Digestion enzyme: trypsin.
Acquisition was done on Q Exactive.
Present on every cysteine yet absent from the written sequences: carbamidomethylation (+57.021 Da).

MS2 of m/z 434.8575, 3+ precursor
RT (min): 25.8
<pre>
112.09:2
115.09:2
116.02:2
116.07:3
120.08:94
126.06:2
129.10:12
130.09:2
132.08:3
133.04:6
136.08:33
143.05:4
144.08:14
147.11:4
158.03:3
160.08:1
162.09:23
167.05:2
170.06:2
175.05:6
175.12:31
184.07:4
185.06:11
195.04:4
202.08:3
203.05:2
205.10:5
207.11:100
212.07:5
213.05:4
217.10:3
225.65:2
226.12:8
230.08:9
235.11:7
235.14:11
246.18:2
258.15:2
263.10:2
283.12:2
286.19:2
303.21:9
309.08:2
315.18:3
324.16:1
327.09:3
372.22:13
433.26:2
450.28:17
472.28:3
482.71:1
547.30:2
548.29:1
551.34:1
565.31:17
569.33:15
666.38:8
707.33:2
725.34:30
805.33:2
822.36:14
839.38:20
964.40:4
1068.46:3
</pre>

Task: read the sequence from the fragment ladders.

A neutral mass of 1301.551 Da follows from the precursor at m/z 434.8575 with charge 3+.

We read the y series from the C-terminus, starting from water plus a proton (19.018):
y1 175.12: +156.10 = R
y2 303.21: +128.09 = K
y3 450.28: +147.07 = F
y4 565.31: +115.03 = D
y5 725.34: +160.03 = C(+57.02)
y6 839.38: +114.04 = N
y8 1068.46: +229.08 = a gap that could be D + N
Remainder from the last y ion to MH+: 234.10 = a gap that could be A + Y, or F + S, or H + P

Combined: <gap 234.10><gap 229.08>NCDFKR. These steps give only the mass of each gap.

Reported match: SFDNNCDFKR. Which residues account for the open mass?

SF weighs 234.100, for the gap of 234.10.
DN weighs 229.070, for the gap of 229.08.
Peptide mass: 1301.546 Da (calculated).

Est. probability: 99%
Peak annotations: 175.12 is y1+; 303.21 is y2+; 450.28 is y3+; 225.65 is y3++; 565.31 is y4+; 725.34 is y5+; 839.38 is y6+; 1068.46 is y8+; 235.11 is b2+; 286.19 is y2-NH3+; 433.26 is y3-NH3+; 547.30 is y4-H2O+; 548.29 is y4-NH3+; 707.33 is y5-H2O+; 822.36 is y6-NH3+; 217.10 is b2-H2O+; 207.11 is a2+; 202.08 is int. DN-CO; 230.08 is int. DN; 263.10 is int. FD; 112.09 is Imm-R-NH3; 120.08 is Imm-F; 133.04 is Imm-C(cam)